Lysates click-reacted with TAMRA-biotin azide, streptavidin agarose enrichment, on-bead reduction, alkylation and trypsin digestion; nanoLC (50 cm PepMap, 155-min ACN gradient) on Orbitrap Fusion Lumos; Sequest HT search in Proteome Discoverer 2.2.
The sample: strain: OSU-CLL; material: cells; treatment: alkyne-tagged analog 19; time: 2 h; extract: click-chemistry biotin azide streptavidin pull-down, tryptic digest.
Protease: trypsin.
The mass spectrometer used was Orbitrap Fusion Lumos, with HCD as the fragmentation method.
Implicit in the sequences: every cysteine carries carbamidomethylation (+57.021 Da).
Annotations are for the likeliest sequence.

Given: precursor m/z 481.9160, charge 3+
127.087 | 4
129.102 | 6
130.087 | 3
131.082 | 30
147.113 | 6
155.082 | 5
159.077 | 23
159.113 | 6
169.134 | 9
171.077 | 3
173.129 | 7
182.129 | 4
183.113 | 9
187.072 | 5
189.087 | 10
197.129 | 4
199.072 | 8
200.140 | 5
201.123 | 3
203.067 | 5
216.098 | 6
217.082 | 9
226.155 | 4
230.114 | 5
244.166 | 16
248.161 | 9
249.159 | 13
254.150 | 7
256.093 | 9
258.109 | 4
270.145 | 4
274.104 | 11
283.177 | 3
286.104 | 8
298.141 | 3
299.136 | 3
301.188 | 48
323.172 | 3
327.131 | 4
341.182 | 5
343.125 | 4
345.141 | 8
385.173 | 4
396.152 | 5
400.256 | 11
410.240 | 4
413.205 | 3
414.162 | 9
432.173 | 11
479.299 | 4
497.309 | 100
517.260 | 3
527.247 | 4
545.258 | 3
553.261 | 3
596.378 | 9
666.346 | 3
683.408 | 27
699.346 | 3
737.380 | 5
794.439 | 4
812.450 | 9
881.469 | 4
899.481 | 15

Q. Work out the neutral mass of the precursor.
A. 1442.726 Da, i.e. (m/z − 1.00728) × 3.

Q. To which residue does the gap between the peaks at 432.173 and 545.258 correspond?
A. The step is 113.085; leucine or isoleucine (L/I) has residue mass 113.084 and matches it.

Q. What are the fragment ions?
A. {"147.113": "y1", "244.166": "y2", "301.188": "y3", "400.256": "y4", "497.309": "y5", "249.159": "y5^2", "596.378": "y6", "683.408": "y7", "812.450": "y8", "899.481": "y9", "159.077": "b2", "230.114": "b3", "345.141": "b4", "432.173": "b5", "545.258": "b6", "129.102": "y1-H2O", "130.087": "y1-NH3", "226.155": "y2-H2O", "283.177": "y3-H2O", "794.439": "y8-H2O", "881.469": "y9-H2O", "327.131": "b4-H2O", "414.162": "b5-H2O", "527.247": "b6-H2O", "131.082": "a2", "517.260": "a6", "127.087": "GP-CO internal", "155.082": "GP internal", "169.134": "VP-CO internal", "173.129": "SI-CO internal", "183.113": "SI-H2O internal", "187.072": "AD internal", "189.087": "SE-CO internal", "197.129": "VP internal", "199.072": "SE-H2O internal", "201.123": "SI internal", "203.067": "DS internal", "217.082": "SE internal", "254.150": "PVG internal", "256.093": "ADS-H2O internal", "258.109": "AAD internal", "274.104": "ADS internal", "413.205": "ESVP internal"}

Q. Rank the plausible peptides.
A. SAADSISESVPVGPK
Estimated confidence: very strong, 99%

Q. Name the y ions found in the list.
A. y1, y2, y3, y4, y5, y6, y7, y8 and y9.